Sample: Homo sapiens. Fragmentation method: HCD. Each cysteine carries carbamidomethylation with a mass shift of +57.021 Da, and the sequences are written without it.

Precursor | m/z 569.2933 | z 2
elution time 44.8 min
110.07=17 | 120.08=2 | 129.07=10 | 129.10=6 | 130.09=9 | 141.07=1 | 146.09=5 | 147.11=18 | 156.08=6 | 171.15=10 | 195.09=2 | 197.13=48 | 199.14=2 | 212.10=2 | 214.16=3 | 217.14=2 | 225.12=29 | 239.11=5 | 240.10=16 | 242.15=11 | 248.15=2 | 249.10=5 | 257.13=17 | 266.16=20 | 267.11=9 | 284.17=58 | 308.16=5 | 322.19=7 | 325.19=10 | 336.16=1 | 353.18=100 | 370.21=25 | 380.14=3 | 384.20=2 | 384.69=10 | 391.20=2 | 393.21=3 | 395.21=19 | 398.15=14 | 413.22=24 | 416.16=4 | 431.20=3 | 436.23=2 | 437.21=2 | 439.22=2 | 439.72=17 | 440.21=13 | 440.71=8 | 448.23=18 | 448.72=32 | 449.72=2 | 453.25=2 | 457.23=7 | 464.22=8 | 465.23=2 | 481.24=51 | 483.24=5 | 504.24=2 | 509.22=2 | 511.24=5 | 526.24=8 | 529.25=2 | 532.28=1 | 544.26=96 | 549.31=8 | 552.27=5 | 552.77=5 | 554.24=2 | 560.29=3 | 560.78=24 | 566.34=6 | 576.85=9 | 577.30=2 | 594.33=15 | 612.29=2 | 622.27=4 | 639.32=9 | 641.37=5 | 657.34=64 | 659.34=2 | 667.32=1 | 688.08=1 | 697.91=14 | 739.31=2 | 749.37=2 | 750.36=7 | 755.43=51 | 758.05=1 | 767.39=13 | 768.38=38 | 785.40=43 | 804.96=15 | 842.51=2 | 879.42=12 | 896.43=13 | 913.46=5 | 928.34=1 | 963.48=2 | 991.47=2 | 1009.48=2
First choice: [-17.0265]-QLQQIMEHK
Est. probability: 0.99
Modifications: cyclisation to pyroglutamate on the N-terminus | Chemical formula: C49H80N14O15S | Precursor mass error: +6.3 ppm | Matched intensity: 75% | Cleavages seen: 7 of 8 | Organism: Homo sapiens | Precursor neutral mass: 1136.572 Da
Interpreted peaks: {"147.11": "y1", "284.17": "y2", "413.22": "y3", "544.26": "y4", "657.34": "y5", "785.40": "y6", "393.21": "y6^2+", "913.46": "y7", "457.23": "y7^2+", "225.12": "b2", "353.18": "b3", "481.24": "b4", "594.33": "b5", "991.47": "b8", "129.10": "y1-18", "130.09": "y1-17", "266.16": "y2-18", "395.21": "y3-18", "526.24": "y4-18", "767.39": "y6-18", "768.38": "y6-17", "384.20": "y6-18^2+", "384.69": "y6-17^2+", "896.43": "y7-17", "448.23": "y7-18^2+", "448.72": "y7-17^2+", "336.16": "b3-17", "464.22": "b4-17", "577.30": "b5-17", "197.13": "a2", "325.19": "a3", "453.25": "a4", "566.34": "a5", "963.48": "a8", "560.29": "p-18^2+", "560.78": "p-17^2+", "214.16": "int(LQ-28)", "239.11": "int(EH-28)", "242.15": "int(LQ)", "249.10": "int(EH-18)", "257.13": "int(QQ)", "267.11": "int(EH)", "370.21": "int(LQQ)", "380.14": "int(MEH-18)", "398.15": "int(MEH)", "511.24": "int(IMEH)", "110.07": "imm. H"}